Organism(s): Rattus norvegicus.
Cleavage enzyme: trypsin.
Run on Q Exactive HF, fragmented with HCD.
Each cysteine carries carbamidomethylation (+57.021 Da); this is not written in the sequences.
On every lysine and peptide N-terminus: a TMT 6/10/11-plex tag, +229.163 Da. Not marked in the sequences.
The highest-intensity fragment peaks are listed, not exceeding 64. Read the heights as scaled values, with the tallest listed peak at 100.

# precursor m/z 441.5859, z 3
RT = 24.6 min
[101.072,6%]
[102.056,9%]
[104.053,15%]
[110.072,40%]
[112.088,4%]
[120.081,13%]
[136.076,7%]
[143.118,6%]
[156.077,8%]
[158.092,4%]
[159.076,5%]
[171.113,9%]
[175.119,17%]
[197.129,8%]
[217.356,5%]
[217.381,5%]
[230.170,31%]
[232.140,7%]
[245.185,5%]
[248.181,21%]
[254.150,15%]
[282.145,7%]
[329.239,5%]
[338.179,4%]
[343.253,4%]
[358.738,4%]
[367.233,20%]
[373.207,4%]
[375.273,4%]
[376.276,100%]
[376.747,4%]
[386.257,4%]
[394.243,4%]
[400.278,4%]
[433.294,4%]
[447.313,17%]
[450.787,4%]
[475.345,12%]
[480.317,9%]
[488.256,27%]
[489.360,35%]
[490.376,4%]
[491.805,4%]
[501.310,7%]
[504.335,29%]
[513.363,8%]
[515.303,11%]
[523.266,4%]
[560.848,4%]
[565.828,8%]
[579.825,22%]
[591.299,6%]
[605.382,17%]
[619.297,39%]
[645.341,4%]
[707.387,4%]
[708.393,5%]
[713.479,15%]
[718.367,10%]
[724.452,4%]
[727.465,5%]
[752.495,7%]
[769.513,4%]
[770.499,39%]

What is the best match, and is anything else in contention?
{"EEMVTGAK": "confident"}

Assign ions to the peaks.
376.276: y1
447.313: y2
504.335: y3
605.382: y4
488.256: b2
619.297: b3
718.367: b4
591.299: a3
102.056: immonium E
104.053: immonium M
230.170: cleaved tag

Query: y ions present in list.
y1, y2, y3 and y4.

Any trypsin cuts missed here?
No.

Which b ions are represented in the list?
b2, b3 and b4.

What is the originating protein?
E3 ubiquitin-protein ligase synoviolin (Syvn1, A6HZC0), residues 323 to 330.